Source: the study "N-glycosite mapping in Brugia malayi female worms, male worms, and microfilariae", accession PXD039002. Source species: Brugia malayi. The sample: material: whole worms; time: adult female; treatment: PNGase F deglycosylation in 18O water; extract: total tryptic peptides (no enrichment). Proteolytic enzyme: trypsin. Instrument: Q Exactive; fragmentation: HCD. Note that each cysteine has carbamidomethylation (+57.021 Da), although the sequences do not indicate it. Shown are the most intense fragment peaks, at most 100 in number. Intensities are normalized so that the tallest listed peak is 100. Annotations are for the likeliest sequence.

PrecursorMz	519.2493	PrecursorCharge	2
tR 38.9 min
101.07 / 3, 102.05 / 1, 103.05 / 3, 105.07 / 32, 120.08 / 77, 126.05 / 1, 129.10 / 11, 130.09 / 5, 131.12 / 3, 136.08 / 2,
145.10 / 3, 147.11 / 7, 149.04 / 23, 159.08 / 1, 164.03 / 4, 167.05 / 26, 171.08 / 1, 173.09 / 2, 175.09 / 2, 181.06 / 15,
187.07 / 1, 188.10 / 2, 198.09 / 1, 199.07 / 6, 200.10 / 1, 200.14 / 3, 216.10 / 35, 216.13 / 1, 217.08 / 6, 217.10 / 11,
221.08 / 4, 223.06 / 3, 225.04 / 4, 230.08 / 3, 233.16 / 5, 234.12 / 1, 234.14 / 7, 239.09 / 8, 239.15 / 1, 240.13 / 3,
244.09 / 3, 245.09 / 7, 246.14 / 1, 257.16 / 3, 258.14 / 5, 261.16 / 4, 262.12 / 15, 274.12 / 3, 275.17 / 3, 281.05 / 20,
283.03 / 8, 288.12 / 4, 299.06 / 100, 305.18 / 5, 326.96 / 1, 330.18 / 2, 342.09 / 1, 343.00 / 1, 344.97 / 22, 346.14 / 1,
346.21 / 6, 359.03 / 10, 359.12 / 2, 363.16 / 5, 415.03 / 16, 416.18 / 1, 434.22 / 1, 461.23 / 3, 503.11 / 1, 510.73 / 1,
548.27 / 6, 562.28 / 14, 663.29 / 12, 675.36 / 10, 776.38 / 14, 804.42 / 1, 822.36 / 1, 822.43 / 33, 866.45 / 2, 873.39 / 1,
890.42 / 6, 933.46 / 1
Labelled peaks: 147.11 y1 +K | 234.14 y2 +S | 305.18 y3 +A | 434.22 y4 +E | 548.27 y5 +N | 663.29 y6 +D | 776.38 y7 +I | 890.42 y8 +N | 262.12 b2 +FN | 129.10 y1-H2O | 130.09 y1-NH3 | 216.13 y2-H2O | 873.39 y8-NH3 | 245.09 b2-NH3 | 234.12 a2 | 510.73 parent-NH3²⁺ | 288.12 internal-EAS | 359.12 internal-DNE | 102.05 immonium E | 120.08 immonium F
Possible sequences:
1) FNIDNEASK [0.99]
Modifications: none; Precursor mass error: +1.5 ppm; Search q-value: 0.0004; Species: Brugia malayi; Neutral mass: 1036.484 Da; Stretches of unproven order: none